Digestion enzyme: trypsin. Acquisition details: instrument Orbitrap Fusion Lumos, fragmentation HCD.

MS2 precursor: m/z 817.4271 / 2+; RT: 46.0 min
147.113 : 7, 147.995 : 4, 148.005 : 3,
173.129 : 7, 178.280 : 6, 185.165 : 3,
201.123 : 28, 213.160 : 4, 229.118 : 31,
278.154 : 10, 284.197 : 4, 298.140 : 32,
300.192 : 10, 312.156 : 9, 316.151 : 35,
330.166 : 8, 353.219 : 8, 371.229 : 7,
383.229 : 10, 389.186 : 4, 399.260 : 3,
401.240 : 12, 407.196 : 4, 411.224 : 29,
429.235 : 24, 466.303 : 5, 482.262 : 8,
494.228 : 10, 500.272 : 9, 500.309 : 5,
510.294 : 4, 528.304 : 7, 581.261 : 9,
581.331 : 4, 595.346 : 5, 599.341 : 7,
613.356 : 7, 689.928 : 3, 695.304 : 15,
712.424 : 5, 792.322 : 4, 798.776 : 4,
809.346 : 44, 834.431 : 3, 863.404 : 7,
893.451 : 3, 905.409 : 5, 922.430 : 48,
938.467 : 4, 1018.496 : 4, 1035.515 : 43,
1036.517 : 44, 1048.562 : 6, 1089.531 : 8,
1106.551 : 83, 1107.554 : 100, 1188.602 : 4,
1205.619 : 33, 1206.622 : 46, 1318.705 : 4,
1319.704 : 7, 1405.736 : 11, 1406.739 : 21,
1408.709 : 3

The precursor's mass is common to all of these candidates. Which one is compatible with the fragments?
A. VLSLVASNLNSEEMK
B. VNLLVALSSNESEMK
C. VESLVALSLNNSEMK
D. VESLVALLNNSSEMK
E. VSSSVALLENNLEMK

It is D, VESLVALLNNSSEMK.

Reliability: secure, 99%
What each peak is:
y10 iso1 1107.554
y10 1106.551
y8 922.430
y11 iso1 1206.622
y7 809.346
y9 iso1 1036.517
y9 1035.515
b3 316.151
y11 1205.619
b3-H2O 298.140
b2 229.118
b4-H2O 411.224
a2 201.123
b4 429.235
y6 695.304
a4 401.240
y13 1405.736
int. SLV 300.192
y4 494.228
y2 278.154
y5 581.261
int. ESL-H2O 312.156
int. ESL 330.166
y10-NH3 1089.531
b5 528.304
b6 599.341
y1 147.113
int. SLVA 371.229
a5 500.309
b7 712.424
y8-NH3 905.409
y7-NH3 792.322
int. LVA 284.197
y9-NH3 1018.496
y11-NH3 1188.602
b6-H2O 581.331
y3-H2O 389.186
y12 1318.705
b5-H2O 510.294
y3 407.196
int. LV 213.160
int. LV-CO 185.165